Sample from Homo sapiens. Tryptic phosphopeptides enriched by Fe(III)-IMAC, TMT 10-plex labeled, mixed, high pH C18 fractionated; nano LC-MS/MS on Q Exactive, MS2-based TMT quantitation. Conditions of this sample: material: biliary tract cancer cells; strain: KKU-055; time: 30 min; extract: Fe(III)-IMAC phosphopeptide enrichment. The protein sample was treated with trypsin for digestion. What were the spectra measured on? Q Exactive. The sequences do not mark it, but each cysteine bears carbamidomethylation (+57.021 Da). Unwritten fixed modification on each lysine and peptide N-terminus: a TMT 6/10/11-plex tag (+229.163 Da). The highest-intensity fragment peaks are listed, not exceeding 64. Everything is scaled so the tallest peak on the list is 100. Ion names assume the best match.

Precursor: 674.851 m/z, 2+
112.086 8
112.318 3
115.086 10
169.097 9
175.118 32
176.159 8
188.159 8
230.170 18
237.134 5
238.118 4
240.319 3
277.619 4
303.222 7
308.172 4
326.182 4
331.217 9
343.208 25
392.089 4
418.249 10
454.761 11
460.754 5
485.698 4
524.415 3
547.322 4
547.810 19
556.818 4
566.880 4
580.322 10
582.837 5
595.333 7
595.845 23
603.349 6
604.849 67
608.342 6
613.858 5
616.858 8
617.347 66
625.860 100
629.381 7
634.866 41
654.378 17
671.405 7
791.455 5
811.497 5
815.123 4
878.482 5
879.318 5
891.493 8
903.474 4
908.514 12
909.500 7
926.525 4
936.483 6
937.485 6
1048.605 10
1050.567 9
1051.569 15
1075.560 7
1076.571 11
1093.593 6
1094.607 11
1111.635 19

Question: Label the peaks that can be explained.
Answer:
precursor-H3PO4(2+): 625.860
y1: 175.118
y3: 343.208
tag ion: 230.170
b4-NH3: 654.378
b7-H3PO4: 908.514
b7-H3PO4(2+): 454.761
y6-H3PO4: 580.322
b2: 418.249
b1: 331.217
imm R-NH3: 112.086
b4: 671.405
a1: 303.222
y9-H3PO4(2+): 460.754
y3-NH3: 326.182

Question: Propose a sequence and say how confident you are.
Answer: TSPRPAS[Phospho]PAR
Match confidence: 99%

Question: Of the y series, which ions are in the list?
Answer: y1 and y3.

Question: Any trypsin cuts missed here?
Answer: It has none.

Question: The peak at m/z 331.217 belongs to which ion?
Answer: That's b1 at m/z 331.217, in other words the first residue (T), charge 1+.